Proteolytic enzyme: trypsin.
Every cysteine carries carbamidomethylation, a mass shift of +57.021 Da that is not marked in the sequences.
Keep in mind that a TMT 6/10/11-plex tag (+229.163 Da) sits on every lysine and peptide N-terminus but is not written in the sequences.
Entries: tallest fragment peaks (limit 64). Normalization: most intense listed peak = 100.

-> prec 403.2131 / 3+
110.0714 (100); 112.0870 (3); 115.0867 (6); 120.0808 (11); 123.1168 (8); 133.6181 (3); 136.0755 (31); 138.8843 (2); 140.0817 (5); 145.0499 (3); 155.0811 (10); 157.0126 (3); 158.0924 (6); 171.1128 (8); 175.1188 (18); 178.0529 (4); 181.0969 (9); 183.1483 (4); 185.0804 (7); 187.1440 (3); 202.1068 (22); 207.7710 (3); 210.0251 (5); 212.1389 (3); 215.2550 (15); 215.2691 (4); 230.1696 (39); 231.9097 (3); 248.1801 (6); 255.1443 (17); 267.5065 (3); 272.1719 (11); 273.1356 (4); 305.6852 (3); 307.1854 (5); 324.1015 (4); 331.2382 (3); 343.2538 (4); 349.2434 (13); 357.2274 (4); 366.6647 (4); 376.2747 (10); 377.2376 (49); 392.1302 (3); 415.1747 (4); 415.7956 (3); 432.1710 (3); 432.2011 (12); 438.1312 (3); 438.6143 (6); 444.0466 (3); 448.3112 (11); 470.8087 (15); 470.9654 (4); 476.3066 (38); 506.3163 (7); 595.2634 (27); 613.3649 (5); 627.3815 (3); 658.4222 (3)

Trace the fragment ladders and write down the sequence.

Neutral precursor mass: 1206.617 Da, from m/z 403.2131 at charge 3+.

y series, read from the C-terminus, beginning at water plus a proton (19.018):
y1 175.1188: +156.1010 = R
y2 272.1719: +97.0531 = P
y3 432.2011: +160.0292 = C(+57.02)
y4 595.2634: +163.0623 = Y
Gap between the last y ion and the whole peptide (MH+): 612.36 = a stretch that the mass alone does not identify

b series from the N-terminal end, starting value H+ (1.007):
b1 377.2376: +376.2303 = F with the terminal +229.16
b2 476.3066: +99.0690 = V
b3 613.3649: +137.0583 = H

The peptide FVHYCPR is the match, with a theoretical mass of 1206.617 Da.

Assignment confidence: 99%
Fragment matches:
immonium H: 110.0714
immonium R-17: 112.0870
immonium F: 120.0808
immonium Y: 136.0755
y1-17: 158.0924
y1: 175.1188
whole tag: 230.1696
y2-17: 255.1443
y2: 272.1719
b3^2: 307.1854
int(YC): 324.1015
a1: 349.2434
y5^2: 366.6647
b1: 377.2376
y3-17: 415.1747
y3: 432.2011
a2: 448.3112
b2: 476.3066
y4: 595.2634
b3: 613.3649